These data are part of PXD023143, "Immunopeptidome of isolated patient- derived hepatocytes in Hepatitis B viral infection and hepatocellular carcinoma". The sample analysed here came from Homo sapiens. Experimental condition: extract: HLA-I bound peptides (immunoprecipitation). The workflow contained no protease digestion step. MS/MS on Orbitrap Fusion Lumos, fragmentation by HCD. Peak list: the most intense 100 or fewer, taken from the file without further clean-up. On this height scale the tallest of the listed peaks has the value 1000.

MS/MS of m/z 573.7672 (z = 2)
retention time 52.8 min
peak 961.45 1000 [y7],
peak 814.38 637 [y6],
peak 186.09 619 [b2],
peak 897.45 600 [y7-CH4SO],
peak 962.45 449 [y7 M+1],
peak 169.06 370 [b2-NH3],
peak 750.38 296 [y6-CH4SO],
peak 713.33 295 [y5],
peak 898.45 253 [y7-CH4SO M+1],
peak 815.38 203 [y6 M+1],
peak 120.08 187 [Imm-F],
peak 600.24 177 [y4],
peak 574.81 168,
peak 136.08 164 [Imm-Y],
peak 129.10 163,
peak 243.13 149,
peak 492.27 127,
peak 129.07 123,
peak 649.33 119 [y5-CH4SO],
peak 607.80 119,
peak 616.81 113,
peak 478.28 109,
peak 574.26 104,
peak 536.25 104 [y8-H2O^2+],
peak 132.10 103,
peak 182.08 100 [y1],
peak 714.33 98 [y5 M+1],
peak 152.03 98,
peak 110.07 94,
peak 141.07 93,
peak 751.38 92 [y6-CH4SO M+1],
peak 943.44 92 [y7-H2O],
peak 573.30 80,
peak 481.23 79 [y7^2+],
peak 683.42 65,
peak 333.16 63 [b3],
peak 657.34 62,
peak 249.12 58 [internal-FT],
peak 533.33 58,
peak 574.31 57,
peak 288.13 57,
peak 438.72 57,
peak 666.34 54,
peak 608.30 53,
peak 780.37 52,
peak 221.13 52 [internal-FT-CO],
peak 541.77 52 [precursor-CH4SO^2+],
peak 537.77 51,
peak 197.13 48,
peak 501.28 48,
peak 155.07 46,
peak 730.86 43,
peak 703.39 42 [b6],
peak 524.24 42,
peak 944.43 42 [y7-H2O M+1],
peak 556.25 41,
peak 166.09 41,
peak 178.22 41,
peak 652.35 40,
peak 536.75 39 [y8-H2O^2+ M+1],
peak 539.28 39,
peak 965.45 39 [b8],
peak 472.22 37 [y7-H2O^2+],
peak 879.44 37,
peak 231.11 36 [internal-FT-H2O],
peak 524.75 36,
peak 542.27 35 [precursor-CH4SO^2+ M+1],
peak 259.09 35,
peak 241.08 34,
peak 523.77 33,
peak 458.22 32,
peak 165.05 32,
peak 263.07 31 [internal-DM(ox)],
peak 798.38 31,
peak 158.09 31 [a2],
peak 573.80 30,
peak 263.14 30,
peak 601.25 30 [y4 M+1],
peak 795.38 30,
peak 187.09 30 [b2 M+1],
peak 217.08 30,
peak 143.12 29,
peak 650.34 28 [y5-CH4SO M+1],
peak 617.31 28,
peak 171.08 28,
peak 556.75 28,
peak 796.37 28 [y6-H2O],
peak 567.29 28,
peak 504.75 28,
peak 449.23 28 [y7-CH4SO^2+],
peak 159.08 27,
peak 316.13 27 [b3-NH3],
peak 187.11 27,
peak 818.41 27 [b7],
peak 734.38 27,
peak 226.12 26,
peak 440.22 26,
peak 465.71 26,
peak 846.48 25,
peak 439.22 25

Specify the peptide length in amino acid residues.
9 residues.

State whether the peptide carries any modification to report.
Yes, the following: oxidation on M8.

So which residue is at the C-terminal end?
That is tyrosine (Y).

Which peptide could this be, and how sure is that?
GQFTLRDM(ox)Y
Est. probability: 99%

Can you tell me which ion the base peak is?
m/z: 961.45 | Ion: y7 | Description: the last 7 residues (FTLRDMY), charge 1+

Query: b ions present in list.
b2, b3, b6, b7 and b8.

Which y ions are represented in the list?
y1, y4, y5, y6 and y7.

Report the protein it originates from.
Signal recognition particle subunit SRP54 (SRP54, P61011), residues 325 to 333.